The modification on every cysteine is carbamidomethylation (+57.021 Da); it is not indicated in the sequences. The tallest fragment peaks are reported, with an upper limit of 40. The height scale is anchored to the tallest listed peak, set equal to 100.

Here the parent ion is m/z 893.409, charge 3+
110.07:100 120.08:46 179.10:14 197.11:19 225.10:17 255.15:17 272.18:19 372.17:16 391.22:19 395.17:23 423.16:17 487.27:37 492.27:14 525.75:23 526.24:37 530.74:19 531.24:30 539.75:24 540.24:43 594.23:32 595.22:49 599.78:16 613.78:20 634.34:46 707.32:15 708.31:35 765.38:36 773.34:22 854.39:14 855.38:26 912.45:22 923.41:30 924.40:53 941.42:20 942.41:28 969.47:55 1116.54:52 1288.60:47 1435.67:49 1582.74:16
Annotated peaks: 272.18 is y2+; 487.27 is y5+; 634.34 is y6+; 765.38 is y7+; 912.45 is y8+; 969.47 is y9+; 1116.54 is y10+; 1288.60 is y12+; 1435.67 is y13+; 1582.74 is y14+; 855.38 is b15++; 255.15 is y2-NH3+; 423.16 is b4-NH3+; 594.23 is b6-H2O+; 595.22 is b6-NH3+; 707.32 is b7-H2O+; 708.31 is b7-NH3+; 854.39 is b8-H2O+; 941.42 is b9-H2O+; 942.41 is b9-NH3+; 539.75 is b10-H2O++; 540.24 is b10-NH3++; 613.78 is b11-NH3++; 773.34 is b14-NH3++; 197.11 is int(SH-CO); 225.10 is int(SH); 372.17 is int(FSH); 110.07 is H immonium; 120.08 is F immonium
Matches:
- QSSHGDIFSHFFGDFGFMFGGTPR (0.90)
Mods: none
Molecular formula: C124H164N32O34S
Calculated monoisotopic mass: 2677.1808 Da
Matched intensity: 77%
Backbone bonds with an ion: 10 of 23
Protein's organism: Homo sapiens
Stretches of unproven order: Q1-H10, G13-D14, G20-T22, P23-R24

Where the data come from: The specimen is from Homo sapiens. Peptide fragmentation: HCD.